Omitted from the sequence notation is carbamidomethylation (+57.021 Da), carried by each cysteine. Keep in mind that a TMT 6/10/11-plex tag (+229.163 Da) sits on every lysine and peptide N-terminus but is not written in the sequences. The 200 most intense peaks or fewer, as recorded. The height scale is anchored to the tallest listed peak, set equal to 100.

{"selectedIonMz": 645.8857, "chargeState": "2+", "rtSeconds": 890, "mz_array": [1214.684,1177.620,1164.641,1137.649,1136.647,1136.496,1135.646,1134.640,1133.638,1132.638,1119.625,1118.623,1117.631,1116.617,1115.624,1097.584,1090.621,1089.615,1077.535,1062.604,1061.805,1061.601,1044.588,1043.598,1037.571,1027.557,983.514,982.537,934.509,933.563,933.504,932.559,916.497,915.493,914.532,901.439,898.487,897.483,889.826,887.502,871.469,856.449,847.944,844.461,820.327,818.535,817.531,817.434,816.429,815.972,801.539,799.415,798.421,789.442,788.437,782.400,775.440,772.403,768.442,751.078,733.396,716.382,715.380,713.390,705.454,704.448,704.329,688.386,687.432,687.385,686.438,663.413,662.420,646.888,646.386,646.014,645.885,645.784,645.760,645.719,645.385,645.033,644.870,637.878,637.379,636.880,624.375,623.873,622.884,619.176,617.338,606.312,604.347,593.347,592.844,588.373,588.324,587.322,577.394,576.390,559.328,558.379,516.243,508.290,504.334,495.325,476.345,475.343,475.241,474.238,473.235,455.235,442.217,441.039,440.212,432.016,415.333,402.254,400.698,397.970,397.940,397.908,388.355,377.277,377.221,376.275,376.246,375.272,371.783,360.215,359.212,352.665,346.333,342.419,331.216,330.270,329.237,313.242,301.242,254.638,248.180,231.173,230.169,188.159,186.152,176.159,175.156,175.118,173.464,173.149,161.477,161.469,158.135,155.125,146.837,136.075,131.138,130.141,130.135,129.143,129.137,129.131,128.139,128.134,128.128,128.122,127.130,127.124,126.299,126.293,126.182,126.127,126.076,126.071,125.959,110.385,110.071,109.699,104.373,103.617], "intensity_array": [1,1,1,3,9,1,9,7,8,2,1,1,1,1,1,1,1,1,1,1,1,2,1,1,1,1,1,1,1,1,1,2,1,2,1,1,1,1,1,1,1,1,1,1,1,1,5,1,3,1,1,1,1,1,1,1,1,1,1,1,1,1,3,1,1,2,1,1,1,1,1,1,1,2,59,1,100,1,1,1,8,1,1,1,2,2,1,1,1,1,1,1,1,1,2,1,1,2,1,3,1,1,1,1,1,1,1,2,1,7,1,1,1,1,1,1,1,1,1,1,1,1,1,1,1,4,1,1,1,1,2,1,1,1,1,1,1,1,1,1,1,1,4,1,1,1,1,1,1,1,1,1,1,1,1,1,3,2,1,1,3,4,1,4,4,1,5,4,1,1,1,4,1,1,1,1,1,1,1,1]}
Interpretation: EDLQTVK (confidence 99%)
Elemental formula: C51[13C]8H101N11[15N]2O18
Monoisotopic mass: 1289.7597 Da
Mass error: -2.2 ppm
Share of listed intensity explained: 77%
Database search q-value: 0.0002
Taxon: Chaetomium thermophilum
Neutral mass: 1289.757 Da
Ions assigned: tag reporter at 126.127, tag reporter at 127.124, tag reporter at 127.130, tag reporter at 128.122, tag reporter at 128.128, tag reporter at 128.134, tag reporter at 128.139, tag reporter at 129.131, tag reporter at 129.137, tag reporter at 129.143, tag reporter at 130.135, tag reporter at 130.141, tag reporter at 131.138, tag ion at 230.169, tag ion M+1 at 231.173, a1 at 331.216, b1 at 359.212, b1 M+1 at 360.215, y1 at 376.275, y1 M+1 at 377.277, b2 at 474.238, b2 M+1 at 475.241, y2 at 475.343, y2 M+1 at 476.345, y3-18 at 558.379, a3 at 559.328, y3 at 576.390, y3 M+1 at 577.394, b3 at 587.322, b3 M+1 at 588.324, precursor-18^2+ at 636.880, precursor-18^2+ M+1 at 637.379, precursor-18^2+ M+2 at 637.878, precursor^2+ at 645.885, precursor^2+ M+1 at 646.386, precursor^2+ M+2 at 646.888, y4-18 at 686.438, a4 at 687.385, a4 M+1 at 688.386, y4 at 704.448, y4 M+1 at 705.454, b4 at 715.380, b4 M+1 at 716.382, a5 at 788.437, a5 M+1 at 789.442, b5-18 at 798.421, b5 at 816.429, b5 M+1 at 817.434, y5 at 817.531, y5 M+1 at 818.535, a6 at 887.502, b6-18 at 897.483, b6-18 M+1 at 898.487, b6 at 915.493, b6 M+1 at 916.497, y6 at 932.559, y6 M+1 at 933.563

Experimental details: Source organism: Thermochaetoides thermophila. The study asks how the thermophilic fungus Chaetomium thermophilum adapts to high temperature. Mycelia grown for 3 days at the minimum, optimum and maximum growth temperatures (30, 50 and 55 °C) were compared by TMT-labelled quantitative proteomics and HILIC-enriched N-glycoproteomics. The sample: strain: CGMCC 3.17990; material: mycelium; medium: CCM medium; time: 3 days growth; temperature: 30, 50 and 55 °C mixed in one TMT set; fraction: 9. Proteolysis was carried out with trypsin. How were the spectra acquired? On Q Exactive Plus, using HCD.